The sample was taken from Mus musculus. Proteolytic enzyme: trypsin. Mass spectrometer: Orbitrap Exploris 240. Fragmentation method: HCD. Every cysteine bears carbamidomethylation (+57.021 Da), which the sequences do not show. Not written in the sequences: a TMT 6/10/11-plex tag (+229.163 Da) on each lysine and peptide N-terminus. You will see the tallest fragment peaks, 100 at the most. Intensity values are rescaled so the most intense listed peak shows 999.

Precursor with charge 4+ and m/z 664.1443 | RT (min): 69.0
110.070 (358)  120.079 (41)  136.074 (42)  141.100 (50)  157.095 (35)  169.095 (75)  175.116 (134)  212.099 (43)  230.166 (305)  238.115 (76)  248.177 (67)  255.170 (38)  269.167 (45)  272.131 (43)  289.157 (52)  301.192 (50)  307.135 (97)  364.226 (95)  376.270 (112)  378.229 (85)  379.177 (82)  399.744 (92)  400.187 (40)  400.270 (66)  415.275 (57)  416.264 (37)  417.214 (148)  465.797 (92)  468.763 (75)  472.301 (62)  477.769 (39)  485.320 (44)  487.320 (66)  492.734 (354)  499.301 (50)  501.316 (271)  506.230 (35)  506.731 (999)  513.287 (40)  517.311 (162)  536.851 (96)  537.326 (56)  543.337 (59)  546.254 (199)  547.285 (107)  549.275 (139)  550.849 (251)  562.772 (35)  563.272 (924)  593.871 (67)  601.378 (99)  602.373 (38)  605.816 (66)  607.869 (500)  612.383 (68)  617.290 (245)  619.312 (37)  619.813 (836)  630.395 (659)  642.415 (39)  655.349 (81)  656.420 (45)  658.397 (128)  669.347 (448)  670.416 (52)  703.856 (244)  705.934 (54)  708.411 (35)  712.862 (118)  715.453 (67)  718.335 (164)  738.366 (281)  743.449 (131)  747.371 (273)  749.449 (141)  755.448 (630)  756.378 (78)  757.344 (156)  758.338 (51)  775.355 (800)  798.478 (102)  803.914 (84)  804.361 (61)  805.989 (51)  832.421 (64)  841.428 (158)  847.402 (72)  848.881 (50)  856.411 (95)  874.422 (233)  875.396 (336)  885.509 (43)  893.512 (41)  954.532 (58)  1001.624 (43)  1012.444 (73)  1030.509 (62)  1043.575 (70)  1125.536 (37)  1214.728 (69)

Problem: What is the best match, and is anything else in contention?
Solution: SVTLPASSALSANKIPGPQK, high, 99%

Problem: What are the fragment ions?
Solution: 630.395 = b4, 755.448 = y5, 230.166 = whole tag, 517.311 = b3, 749.449 = y10²⁺, 658.397 = y4, 376.270 = y1, 798.478 = b6, 601.378 = y3, 378.229 = y5²⁺, 1043.575 = b9, 612.383 = b4-H2O, 954.532 = b8-H2O, 705.934 = y9²⁺, 670.416 = y8²⁺, 805.989 = y11²⁺, 499.301 = b3-H2O, 301.192 = y3²⁺, 885.509 = b7, 893.512 = b14²⁺, 416.264 = b2
Apparently also in the isolation window: STEPCAHLLVSSIGVVGTAEQNR (4+, m/z 664.34): 175.116 = y1, 289.157 = y2, 417.214 = y3, 546.254 = y4, 547.285 = b3, 617.290 = y5, 718.335 = y6, 775.355 = y7, 804.361 = b5, 874.422 = y8, 875.396 = b6, 1030.509 = y10, 1125.536 = b8